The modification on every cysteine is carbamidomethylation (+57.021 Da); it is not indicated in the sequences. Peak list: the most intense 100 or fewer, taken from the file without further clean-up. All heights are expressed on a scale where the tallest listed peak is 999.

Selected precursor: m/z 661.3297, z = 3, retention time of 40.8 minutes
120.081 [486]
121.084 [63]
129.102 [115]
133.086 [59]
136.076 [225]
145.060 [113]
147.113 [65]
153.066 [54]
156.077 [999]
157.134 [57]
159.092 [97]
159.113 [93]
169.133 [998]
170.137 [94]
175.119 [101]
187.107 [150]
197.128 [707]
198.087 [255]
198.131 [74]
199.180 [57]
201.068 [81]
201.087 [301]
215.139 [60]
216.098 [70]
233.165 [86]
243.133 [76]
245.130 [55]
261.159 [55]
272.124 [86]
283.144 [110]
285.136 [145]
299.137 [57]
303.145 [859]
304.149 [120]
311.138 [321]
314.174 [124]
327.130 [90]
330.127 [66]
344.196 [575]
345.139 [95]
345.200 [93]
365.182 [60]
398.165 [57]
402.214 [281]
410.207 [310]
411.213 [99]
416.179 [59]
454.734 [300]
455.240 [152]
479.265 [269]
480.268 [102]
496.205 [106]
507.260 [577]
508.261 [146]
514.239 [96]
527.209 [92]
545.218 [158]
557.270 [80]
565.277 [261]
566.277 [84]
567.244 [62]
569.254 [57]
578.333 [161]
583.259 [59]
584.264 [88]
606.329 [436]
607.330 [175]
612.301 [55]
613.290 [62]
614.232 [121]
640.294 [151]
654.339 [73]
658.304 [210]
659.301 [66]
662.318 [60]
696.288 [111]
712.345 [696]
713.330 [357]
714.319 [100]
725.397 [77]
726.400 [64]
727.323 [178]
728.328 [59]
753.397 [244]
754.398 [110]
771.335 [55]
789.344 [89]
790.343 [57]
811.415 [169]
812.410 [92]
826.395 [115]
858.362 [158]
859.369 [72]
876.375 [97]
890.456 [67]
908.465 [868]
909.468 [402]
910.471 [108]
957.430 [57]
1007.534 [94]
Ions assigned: 120.081 (immonium F); 121.084 (immonium F 13C); 136.076 (immonium Y); 145.060 (b2); 156.077 (y1); 159.113 (internal-SV-28); 169.133 (internal-VP-28); 170.137 (internal-VP-28 13C); 187.107 (internal-SV); 197.128 (internal-VP); 198.087 (b3-18); 198.131 (internal-VP 13C); 201.087 (internal-AE); 215.139 (internal-EL-28); 216.098 (b3); 243.133 (internal-EL); 245.130 (internal-LM); 272.124 (internal-AEA); 283.144 (y4(2+)); 285.136 (y2-18); 303.145 (y2); 304.149 (y2 13C); 311.138 (internal-FY); 327.130 (b4-18); 330.127 (internal-EAE); 344.196 (internal-PVF); 345.139 (b4); 345.200 (internal-PVF 13C); 398.165 (b5-18); 402.214 (y3); 410.207 (internal-VFY); 411.213 (internal-VFY 13C); 416.179 (b5); 454.734 (y7(2+)); 455.240 (y7(2+) 13C); 507.260 (internal-PVFY); 508.261 (internal-PVFY 13C); 527.209 (b6-18); 545.218 (b6); 565.277 (y4); 566.277 (y4 13C); 606.329 (internal-PVFYV); 607.330 (internal-PVFYV 13C); 640.294 (b7-18); 658.304 (b7); 712.345 (y5); 753.397 (internal-PVFYVF); 754.398 (internal-PVFYVF 13C); 771.335 (b8-18); 789.344 (b8); 790.343 (b8 13C); 811.415 (y6); 858.362 (b9-18); 859.369 (b9-18 13C); 876.375 (b9); 908.465 (y7); 909.468 (y7 13C); 910.471 (y7 13C2); 957.430 (b10-18); 1007.534 (y8)
Assignment: GSAEAELMSVVPVFYVFH (99%)
Chemical formula: C93H136N20O26S
Monoisotopic mass: 1980.9655 Da
Mass error: +0.9 ppm
Intensity explained: 79%
Protein: Complement C5 (C5, P01031)
Organism: Homo sapiens
Termini: one end was not made by the enzyme

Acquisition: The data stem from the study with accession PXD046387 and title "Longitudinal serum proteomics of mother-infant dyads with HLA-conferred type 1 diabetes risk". Origin (species): Homo sapiens. Sample conditions: material: cord blood serum; clinical group: HLA-conferred type 1 diabetes risk; time: birth. Proteolytic enzyme: trypsin. Acquisition: HCD on Q Exactive HF.